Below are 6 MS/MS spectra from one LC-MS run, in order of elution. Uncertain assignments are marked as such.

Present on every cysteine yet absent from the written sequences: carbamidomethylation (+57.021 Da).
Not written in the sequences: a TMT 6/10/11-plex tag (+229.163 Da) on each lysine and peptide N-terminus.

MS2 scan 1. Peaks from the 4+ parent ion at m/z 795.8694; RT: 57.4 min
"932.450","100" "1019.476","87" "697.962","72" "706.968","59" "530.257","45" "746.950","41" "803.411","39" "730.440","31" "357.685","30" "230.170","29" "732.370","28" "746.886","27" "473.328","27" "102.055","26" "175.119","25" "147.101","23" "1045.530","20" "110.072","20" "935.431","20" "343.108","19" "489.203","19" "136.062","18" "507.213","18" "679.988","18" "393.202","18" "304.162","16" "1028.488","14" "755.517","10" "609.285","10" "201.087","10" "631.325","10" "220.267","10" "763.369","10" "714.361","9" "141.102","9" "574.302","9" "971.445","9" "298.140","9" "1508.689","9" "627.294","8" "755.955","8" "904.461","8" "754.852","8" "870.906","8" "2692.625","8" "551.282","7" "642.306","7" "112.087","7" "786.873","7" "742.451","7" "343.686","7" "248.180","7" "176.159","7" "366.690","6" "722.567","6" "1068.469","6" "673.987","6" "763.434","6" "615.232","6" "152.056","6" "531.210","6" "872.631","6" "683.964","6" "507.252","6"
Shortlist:
- SQEGTAEIPAECQEEHSKT[Phospho]PEER (medium, 70%)
- SQEGTAEIPAECQEEHS[Phospho]KTPEER (very low, 25%)
Ion assignments, assuming the first: 175.12 [y1], 304.16 [y2], 530.26 [y4], 1068.47 [y15(2+)], 574.30 [b3], 631.33 [b4], 732.37 [b5], 803.41 [b6], 932.45 [b7], 1045.53 [b8], 870.91 [y12-H3PO4(2+)], 935.43 [y13-H3PO4(2+)], 1019.48 [y15-H3PO4(2+)], 714.36 [b5-H2O], 904.46 [a7], 298.14 [internal PAE], 763.37 [internal HSKT[Phospho]], 102.06 [E immonium], 110.07 [H immonium], 112.09 [R-NH3 immonium], 230.17 [intact tag]

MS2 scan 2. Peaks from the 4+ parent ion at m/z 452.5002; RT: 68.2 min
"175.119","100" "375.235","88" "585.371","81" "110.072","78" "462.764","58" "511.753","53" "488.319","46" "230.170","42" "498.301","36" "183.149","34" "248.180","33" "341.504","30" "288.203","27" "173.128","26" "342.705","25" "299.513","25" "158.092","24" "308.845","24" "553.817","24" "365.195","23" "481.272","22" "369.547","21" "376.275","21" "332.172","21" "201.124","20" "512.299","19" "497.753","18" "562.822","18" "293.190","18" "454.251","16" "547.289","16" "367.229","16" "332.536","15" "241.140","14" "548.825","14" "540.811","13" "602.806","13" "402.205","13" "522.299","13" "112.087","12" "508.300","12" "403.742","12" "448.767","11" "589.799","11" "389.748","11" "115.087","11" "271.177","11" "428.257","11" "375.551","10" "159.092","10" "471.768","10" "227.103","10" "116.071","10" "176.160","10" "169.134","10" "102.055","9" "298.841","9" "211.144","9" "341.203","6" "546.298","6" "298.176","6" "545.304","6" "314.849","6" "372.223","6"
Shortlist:
- RS[Phospho]SRPEVTPISLR (low, 50%)
- RSS[Phospho]RPEVTPISLR (low, 45%)
Ion assignments, assuming the first: 175.12 [y1], 288.20 [y2], 375.24 [y3], 488.32 [y4], 585.37 [y5], 293.19 [y5(2+)], 511.75 [b6(2+)], 341.50 [b6(3+)], 158.09 [y1-NH3], 271.18 [y2-NH3], 448.77 [y8-H2O(2+)], 462.76 [b6-H3PO4(2+)], 512.30 [b7-H3PO4(2+)], 562.82 [b8-H3PO4(2+)], 602.81 [b8-H2O(2+)], 173.13 [internal VT-CO], 183.15 [internal PI-CO], 201.12 [internal VT], 211.14 [internal PI], 227.10 [internal PE], 298.18 [internal VTP], 102.06 [E immonium], 112.09 [R-NH3 immonium], 230.17 [intact tag]

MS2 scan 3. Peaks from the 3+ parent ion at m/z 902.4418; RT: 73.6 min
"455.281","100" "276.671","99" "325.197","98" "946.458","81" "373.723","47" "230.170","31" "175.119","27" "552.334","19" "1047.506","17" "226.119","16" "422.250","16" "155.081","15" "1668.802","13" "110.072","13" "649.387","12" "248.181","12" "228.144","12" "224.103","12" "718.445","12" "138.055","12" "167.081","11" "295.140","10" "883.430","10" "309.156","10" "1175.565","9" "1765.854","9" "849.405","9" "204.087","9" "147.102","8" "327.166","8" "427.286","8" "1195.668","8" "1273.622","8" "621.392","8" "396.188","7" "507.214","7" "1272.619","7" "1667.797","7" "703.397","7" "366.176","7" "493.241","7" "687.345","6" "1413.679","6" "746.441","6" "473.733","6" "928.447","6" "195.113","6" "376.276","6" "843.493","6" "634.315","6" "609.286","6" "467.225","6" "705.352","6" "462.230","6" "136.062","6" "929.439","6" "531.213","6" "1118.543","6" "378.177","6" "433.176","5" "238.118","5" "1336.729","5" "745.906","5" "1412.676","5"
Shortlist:
- PQPPPPPPSAAS[Phospho]PGATPGSATASAER (fairly high, 90%)
Calculated mass: 2704.3061 Da
Ion assignments: 175.12 [y1], 462.23 [y4], 634.32 [y6], 705.35 [y7], 849.41 [y9], 946.46 [y10], 473.73 [y10(2+)], 1047.51 [y11], 1118.54 [y12], 1175.57 [y13], 1272.62 [y14], 455.28 [b2], 552.33 [b3], 649.39 [b4], 746.44 [b5], 843.49 [b6], 1195.67 [b10], 687.35 [y7-H2O], 928.45 [y10-H2O], 929.44 [y10-NH3], 1412.68 [y16-H3PO4], 1667.80 [y19-H3PO4], 427.29 [a2], 621.39 [a4], 718.45 [a5], 226.12 [internal PGA], 327.17 [internal PSAA], 230.17 [intact tag], 1273.62 [y14 isotope], 1413.68 [y16-H3PO4 isotope], 1668.80 [y19-H3PO4 isotope]

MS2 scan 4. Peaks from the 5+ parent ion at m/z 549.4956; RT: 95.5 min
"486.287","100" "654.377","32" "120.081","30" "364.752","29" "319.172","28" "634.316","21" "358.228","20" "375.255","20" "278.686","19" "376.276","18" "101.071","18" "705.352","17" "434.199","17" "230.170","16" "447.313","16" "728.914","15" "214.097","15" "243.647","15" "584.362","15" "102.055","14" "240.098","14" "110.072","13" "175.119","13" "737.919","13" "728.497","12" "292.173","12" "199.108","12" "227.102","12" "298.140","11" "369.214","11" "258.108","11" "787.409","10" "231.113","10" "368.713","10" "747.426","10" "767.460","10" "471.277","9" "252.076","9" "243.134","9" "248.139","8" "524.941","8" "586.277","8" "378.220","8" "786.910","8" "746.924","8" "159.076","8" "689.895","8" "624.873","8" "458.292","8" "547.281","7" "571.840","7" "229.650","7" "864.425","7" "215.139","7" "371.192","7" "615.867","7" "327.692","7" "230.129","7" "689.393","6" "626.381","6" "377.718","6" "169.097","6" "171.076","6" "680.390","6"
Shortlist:
- QQPALEQFPEAAAHST[Phospho]PVKR (medium, 70%)
- QQPALEQFPEAAAHS[Phospho]TPVKR (very low, 20%)
Ion assignments, assuming the first: 175.12 [y1], 728.50 [y4], 364.75 [y4(2+)], 786.91 [y12(2+)], 524.94 [y12(3+)], 358.23 [b1], 486.29 [b2], 654.38 [b4], 767.46 [b5], 624.87 [y10-H3PO4(2+)], 689.39 [y11-H3PO4(2+)], 737.92 [y12-H3PO4(2+)], 458.29 [a2], 626.38 [a4], 298.14 [internal PEA], 371.19 [internal LEQ], 101.07 [Q immonium], 102.06 [E immonium], 110.07 [H immonium], 120.08 [F immonium], 230.17 [intact tag], 689.90 [y11-H3PO4(2+) isotope], 787.41 [y12(2+) isotope]

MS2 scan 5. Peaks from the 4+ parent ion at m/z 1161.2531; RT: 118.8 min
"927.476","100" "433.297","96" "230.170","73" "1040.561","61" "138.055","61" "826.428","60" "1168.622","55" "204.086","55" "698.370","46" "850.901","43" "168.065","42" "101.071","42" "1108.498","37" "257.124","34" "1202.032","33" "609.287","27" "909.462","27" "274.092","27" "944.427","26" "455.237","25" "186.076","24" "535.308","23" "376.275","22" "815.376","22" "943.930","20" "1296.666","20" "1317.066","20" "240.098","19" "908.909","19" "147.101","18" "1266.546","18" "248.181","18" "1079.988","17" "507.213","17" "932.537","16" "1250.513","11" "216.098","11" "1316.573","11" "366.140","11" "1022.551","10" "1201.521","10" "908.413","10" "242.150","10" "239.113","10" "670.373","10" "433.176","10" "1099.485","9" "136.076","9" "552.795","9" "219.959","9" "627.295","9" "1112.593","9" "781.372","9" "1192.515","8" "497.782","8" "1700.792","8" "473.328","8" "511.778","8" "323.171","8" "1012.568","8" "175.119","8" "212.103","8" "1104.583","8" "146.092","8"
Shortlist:
- FTGYQTIQQQSSSETEGEGGNT[Phospho]ADASS[Phospho]EEEGDRVEDGK (very low, 10%)
- FTGYQTIQQQSSSETEGEGGNT[Phospho]ADAS[Phospho]SEEEGDRVEDGK (very low, 10%)
- FTGYQTIQQQS[Phospho]SSETEGEGGNTADASS[Phospho]EEEGDRVEDGK (very low, 5%)
- FTGYQTIQQQSS[Phospho]SETEGEGGNTADASS[Phospho]EEEGDRVEDGK (very low, 5%)
Ion assignments, assuming the first: 376.28 [y1], 433.30 [y2], 932.54 [y6], 1104.58 [y8], 552.80 [y8(2+)], 535.31 [b3], 698.37 [b4], 826.43 [b5], 927.48 [b6], 1040.56 [b7], 1168.62 [b8], 1296.67 [b9], 1250.51 [y22-H3PO4(2+)], 909.46 [b6-H2O], 1022.55 [b7-H2O], 670.37 [a4], 1012.57 [a7], 101.07 [Q immonium], 136.08 [Y immonium], 230.17 [intact tag]

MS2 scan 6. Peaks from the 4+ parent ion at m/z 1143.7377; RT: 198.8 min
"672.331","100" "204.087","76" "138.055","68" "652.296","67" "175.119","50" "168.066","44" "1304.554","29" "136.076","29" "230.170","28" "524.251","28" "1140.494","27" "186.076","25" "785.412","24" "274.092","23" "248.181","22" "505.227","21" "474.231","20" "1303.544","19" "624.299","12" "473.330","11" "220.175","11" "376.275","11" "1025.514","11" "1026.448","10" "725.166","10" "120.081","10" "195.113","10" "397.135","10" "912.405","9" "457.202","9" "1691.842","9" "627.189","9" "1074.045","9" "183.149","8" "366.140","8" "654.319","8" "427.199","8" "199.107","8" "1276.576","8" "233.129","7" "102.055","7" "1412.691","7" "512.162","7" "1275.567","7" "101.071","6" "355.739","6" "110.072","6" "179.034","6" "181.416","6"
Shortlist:
- DCFPYNNYPDS[Phospho]DDDTEAPPPYS[Phospho]PIGDDVQLLPTPSDR (low, 45%)
- DCFPYNNYPDSDDDT[Phospho]EAPPPYS[Phospho]PIGDDVQLLPTPSDR (very low, 25%)
- DCFPYNNYPDSDDDTEAPPPY[Phospho]S[Phospho]PIGDDVQLLPTPSDR (very low, 10%)
Ion assignments, assuming the first: 175.12 [y1], 474.23 [y4], 672.33 [y6], 785.41 [y7], 1412.69 [y13], 505.23 [b2], 652.30 [b3], 912.41 [b5], 1026.45 [b6], 1140.49 [b7], 1303.54 [b8], 457.20 [y4-NH3], 654.32 [y6-H2O], 1691.84 [y16-H3PO4], 624.30 [a3], 1275.57 [a8], 195.11 [internal PP], 199.11 [internal PT], 725.17 [internal PDS[Phospho]DDD], 101.07 [Q immonium], 102.06 [E immonium], 120.08 [F immonium], 136.08 [Y immonium], 230.17 [intact tag], 1276.58 [a8 isotope], 1304.55 [b8 isotope]

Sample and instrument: organism=Mus musculus. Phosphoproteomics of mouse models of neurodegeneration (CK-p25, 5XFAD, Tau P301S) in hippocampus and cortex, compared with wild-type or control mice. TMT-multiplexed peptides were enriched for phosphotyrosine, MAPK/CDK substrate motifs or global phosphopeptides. Digestion: trypsin. Fragmentation was done with HCD.